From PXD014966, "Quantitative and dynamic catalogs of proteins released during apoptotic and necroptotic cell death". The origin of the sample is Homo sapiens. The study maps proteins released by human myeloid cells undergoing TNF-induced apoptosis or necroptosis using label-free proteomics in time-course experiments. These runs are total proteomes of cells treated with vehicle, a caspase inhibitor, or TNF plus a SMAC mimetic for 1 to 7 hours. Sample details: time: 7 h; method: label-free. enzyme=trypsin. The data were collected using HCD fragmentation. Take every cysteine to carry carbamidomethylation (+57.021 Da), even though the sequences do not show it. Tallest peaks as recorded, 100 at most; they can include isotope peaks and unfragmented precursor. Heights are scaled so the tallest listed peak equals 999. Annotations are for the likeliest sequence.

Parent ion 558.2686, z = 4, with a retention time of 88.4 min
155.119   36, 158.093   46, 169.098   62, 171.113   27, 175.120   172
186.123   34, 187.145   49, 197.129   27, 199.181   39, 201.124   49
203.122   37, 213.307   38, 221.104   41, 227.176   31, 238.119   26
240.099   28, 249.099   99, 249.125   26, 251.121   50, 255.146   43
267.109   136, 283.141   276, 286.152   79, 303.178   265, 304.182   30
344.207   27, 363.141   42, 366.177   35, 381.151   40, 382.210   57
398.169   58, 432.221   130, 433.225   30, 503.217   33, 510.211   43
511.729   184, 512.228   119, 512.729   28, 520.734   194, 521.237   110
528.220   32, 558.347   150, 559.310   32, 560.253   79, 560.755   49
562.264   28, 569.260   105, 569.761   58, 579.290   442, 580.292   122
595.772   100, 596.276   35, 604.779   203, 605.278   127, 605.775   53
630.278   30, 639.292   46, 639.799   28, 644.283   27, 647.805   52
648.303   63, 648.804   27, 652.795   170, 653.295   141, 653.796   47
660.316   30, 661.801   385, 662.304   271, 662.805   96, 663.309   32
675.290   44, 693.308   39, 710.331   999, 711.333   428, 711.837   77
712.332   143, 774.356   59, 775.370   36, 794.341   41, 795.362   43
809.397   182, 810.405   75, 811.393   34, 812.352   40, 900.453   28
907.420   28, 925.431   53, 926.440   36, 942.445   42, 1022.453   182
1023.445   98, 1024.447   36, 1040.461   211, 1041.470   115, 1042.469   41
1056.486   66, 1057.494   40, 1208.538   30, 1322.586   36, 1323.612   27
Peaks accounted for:
ion	m/z
y1 +R	175.12
y2 +Q	303.18
y3 +E	432.22
y4 +F	579.29
y5 +M	710.33
y6 +V	809.40
b2 +EH	267.11
b3 +N	381.15
b4 +F	528.22
b5 +F	675.29
b6 +H	812.35
b7 +L	925.43
b8 +D	1040.46
b8++	520.73
b9++ +P	569.26
b10++ +A	604.78
b11 +N	1322.59
b11++	661.80
y1-NH3	158.09
y2-NH3	286.15
y4-NH3	562.26
y5-NH3	693.31
b2-H2O	249.10
b3-H2O	363.14
b4-H2O	510.21
b6-H2O	794.34
b6-NH3++	398.17
b7-H2O	907.42
b8-H2O	1022.45
b8-H2O++	511.73
b9-H2O++	560.25
b10-H2O++	595.77
b11-H2O++	652.80
PA internal	169.10
PAN internal	283.14
HLD internal	366.18
PANV internal	382.21
y2 M+1	304.18
y3 M+1	433.23
b8-H2O++ M+1	512.23
b8-H2O++ M+2	512.73
b8++ M+1	521.24
b9-H2O++ M+1	560.76
b9++ M+1	569.76
y4 M+1	580.29
b10-H2O++ M+1	596.28
b10++ M+1	605.28
b10++ M+2	605.78
b11-H2O++ M+1	653.30
b11-H2O++ M+2	653.80
b11++ M+1	662.30
b11++ M+2	662.81
b11++ M+3	663.31
y5 M+1	711.33
y5 M+2	712.33
y6 M+1	810.41
b7 M+1	926.44
b8 M+1	1041.47
b8 M+2	1042.47
Proposed sequence: EHNFFHLDPANVVMFEQR (firm)
Mods: none; Molecular formula: C101H144N28O28S; Theoretical neutral mass: 2229.0426 Da; Share of listed intensity explained: 81%; Bonds covered: 16 of 17; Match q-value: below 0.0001; From protein: UDP-N-acetylhexosamine pyrophosphorylase-like protein 1 (UAP1L1, Q3KQV9); Organism: Homo sapiens; Precursor neutral mass: 2229.045 Da; Stretches of unproven order: E1-H2